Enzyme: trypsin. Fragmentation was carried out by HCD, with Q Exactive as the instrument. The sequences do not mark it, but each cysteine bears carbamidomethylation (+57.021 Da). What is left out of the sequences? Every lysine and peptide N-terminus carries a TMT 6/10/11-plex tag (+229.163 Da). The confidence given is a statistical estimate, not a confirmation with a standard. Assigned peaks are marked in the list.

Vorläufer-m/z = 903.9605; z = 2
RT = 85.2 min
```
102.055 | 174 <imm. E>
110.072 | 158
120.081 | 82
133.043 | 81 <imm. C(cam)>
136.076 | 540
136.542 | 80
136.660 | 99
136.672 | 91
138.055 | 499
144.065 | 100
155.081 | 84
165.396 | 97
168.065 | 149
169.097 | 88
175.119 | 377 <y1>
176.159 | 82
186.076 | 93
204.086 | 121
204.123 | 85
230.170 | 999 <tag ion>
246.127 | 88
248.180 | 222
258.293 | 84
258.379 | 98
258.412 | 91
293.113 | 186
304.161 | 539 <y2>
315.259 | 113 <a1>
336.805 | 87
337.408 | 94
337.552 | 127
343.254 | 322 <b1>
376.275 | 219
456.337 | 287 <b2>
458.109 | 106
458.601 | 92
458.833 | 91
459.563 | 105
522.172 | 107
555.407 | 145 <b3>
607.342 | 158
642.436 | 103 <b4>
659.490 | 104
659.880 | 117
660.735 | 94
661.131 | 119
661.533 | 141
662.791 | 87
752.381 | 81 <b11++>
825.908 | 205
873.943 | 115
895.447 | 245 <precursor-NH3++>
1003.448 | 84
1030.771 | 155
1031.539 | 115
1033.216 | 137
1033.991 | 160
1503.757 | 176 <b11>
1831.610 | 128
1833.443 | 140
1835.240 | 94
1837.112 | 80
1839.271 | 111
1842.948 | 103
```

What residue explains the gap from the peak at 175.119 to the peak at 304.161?
They sit 129.042 apart, and that matches glutamate (E) (residue mass 129.043).

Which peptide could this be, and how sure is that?
LLVSMCQGNRDER
Reliability: 0.99

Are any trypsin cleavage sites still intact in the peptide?
Yes: after R10 (1 in all).

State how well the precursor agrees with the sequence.
The mass error is -0.8 ppm, as the calculated m/z is 903.9612.